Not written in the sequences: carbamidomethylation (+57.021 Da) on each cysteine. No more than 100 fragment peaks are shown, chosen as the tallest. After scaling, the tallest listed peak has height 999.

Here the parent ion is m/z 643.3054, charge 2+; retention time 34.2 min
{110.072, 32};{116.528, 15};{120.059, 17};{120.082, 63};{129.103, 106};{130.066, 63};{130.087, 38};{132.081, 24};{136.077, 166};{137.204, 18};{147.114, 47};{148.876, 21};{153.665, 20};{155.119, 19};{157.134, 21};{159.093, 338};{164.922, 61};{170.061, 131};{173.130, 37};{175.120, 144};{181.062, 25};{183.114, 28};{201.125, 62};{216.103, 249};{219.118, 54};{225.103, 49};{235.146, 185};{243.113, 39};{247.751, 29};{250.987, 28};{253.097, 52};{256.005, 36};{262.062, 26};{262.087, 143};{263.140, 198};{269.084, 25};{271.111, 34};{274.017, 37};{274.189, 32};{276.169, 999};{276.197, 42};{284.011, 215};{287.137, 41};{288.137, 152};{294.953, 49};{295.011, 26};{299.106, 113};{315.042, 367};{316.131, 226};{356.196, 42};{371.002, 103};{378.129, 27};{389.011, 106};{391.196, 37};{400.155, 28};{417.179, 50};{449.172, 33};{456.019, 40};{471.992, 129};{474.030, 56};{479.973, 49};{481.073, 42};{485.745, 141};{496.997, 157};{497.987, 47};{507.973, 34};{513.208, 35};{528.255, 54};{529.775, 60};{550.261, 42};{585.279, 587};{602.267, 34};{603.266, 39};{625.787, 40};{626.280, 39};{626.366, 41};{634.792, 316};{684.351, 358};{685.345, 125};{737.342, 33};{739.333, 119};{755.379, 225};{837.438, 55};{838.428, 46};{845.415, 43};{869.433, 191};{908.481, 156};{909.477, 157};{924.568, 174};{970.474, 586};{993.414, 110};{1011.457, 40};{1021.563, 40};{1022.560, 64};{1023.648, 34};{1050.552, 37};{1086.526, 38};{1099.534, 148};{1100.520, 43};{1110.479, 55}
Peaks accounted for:
| m/z | ion |
|---|---|
| 276.169 | y2 |
| 585.279 | y5 |
| 970.474 | y9 |
| 684.351 | y6 |
| 159.093 | Imm-W |
| 634.792 | precursor-17^2+ |
| 316.131 | b2 |
| 755.379 | y7 |
| 869.433 | y8 |
| 288.137 | a2 |
| 1099.534 | y10 |
| 175.120 | y1 |
| 485.745 | y9^2+ |
| 993.414 | b9-17 |
| 528.255 | y4 |
| 253.097 | internal HD |
| 417.179 | b3 |
| 550.261 | y10^2+ |
| 287.137 | internal TNA |
| 391.196 | y3 |
| 513.208 | b4-18 |
| 602.267 | b5 |
| 110.072 | Imm-H |
Possible identities:
1. WETNAVGHDTR 99%
Modifications: none
Monoisotopic mass: 1284.5847 Da
Mass error: +9.0 ppm
Protein: Parathyroid hormone 2 receptor (PTH2R, P49190)
Residues the ladder does not order: none

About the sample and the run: Origin (species): Homo sapiens. Fragmentation technique: HCD.